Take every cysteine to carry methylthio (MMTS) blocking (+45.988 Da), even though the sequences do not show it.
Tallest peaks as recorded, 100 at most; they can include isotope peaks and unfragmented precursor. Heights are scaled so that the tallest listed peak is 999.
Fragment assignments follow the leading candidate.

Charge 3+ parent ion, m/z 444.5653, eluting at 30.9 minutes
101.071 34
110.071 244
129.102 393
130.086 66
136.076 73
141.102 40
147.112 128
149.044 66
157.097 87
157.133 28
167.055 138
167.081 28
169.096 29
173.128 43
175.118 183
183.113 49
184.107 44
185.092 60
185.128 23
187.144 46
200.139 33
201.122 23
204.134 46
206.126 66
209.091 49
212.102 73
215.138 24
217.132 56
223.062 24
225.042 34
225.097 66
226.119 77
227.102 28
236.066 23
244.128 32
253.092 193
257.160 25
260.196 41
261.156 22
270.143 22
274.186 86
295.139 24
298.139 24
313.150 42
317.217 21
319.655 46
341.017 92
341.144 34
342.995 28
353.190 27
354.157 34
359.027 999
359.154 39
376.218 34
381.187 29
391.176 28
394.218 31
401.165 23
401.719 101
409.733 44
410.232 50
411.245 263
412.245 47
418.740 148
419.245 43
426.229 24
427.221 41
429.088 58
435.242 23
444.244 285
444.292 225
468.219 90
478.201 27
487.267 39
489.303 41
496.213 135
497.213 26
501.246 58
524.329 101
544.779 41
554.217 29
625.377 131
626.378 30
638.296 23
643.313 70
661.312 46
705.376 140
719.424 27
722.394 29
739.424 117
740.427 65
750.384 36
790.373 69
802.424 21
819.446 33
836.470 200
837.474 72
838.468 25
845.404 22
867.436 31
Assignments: y1 175.12, y2 274.19, y3 411.25, y3^2 206.13, y4 524.33, y5 625.38, y6 739.42, y7 836.47, y7^2 418.74, y8^2 487.27, y9^2 544.78, b2 244.13, b3 359.15, b4 496.21, b6^2 354.16, y2-NH3 257.16, y3-NH3 394.22, y6-NH3 722.39, y7-NH3 819.45, y7-H2O^2 409.73, b2-H2O 226.12, b2-NH3 227.10, b3-H2O 341.14, b4-H2O 478.20, a4 468.22, internal-PNT-H2O 295.14, internal-PNT 313.15, internal-KDH 381.19, immonium H 110.07, y3 iso1 412.25, y7^2 iso1 419.25, b4 iso1 497.21, y5 iso1 626.38, y6 iso1 740.43, y7 iso1 837.47
ID: DKDHPNTLHVR (near certain)
Formula: C56H90N20O18 | Theoretical neutral mass: 1330.6742 Da | Precursor error: -0.1 ppm | Intensity explained: 35% | Bond coverage: 9 of 10 | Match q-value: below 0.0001 | Organism: Saccharomyces cerevisiae | Precursor neutral mass: 1330.674 Da

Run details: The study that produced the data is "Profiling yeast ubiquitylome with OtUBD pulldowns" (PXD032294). The sample derives from Saccharomyces cerevisiae. Sample details: material: whole cell lysate, affinity pulldown eluate; medium: YPD; time: mid-exponential phase. Proteins were proteolysed with trypsin. Which instrument? Q Exactive.